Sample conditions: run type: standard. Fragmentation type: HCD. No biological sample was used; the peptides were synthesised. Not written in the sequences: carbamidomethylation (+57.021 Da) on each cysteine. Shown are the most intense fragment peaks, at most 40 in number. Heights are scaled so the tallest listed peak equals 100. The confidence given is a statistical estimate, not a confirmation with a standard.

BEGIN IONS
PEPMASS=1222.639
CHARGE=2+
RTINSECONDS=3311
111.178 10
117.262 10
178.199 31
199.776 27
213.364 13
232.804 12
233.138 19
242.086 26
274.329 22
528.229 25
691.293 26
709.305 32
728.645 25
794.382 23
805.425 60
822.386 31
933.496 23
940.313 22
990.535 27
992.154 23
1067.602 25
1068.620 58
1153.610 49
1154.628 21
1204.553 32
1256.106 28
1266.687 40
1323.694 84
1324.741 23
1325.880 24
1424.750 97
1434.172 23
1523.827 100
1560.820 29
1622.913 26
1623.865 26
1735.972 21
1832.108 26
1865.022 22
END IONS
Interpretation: YSDTLELVVTGLYGKPFLSADR, probability 0.90
Theoretical neutral mass: 2443.2635 Da | Residues whose order the peaks leave open: Y1-L5, G14-K15, P16-R22
Identified fragments: 691.293 is b6-H2O | 709.305 is b6 | 805.425 is y7 | 822.386 is b7 | 933.496 is b17-H2O(2+) | 990.535 is y9 | 1153.610 is y10 | 1266.687 is y11 | 1323.694 is y12 | 1424.750 is y13 | 1523.827 is y14 | 1622.913 is y15 | 1735.972 is y16 | 1865.022 is y17